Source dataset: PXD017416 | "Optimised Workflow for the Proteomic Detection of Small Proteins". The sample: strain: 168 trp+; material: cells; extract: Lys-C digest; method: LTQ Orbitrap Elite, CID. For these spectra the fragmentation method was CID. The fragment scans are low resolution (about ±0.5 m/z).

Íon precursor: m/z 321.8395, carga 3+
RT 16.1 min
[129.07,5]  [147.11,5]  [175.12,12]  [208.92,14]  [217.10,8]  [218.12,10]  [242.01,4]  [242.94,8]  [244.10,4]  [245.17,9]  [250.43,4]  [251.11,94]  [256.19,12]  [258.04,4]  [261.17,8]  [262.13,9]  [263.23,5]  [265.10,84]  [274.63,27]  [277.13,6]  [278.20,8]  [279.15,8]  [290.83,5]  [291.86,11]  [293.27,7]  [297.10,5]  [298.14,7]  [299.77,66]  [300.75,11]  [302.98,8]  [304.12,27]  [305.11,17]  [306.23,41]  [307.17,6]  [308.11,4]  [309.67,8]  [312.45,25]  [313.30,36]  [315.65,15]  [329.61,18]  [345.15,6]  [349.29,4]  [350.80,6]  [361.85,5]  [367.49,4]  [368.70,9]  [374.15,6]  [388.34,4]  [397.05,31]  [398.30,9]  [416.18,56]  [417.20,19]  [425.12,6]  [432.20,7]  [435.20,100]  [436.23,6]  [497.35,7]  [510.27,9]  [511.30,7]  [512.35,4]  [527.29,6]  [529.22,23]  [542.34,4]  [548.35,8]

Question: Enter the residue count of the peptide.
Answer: Length: 8 residues.

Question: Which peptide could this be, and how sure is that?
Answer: SRTALEMR
Conf.: confident, 99%

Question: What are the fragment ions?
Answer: 175.12 y1, 208.92 b4++, 218.12 y3++, 256.19 b5-H2O++, 265.10 b5++, 274.63 y4++, 306.23 y2, 329.61 b6++, 345.15 b3, 416.18 b4, 435.20 y3, 436.23 y3 M+1, 529.22 b5, 548.35 y4

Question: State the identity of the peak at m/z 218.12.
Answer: m/z 218.12 is y3++: the last 3 residues (EMR), charge 2+.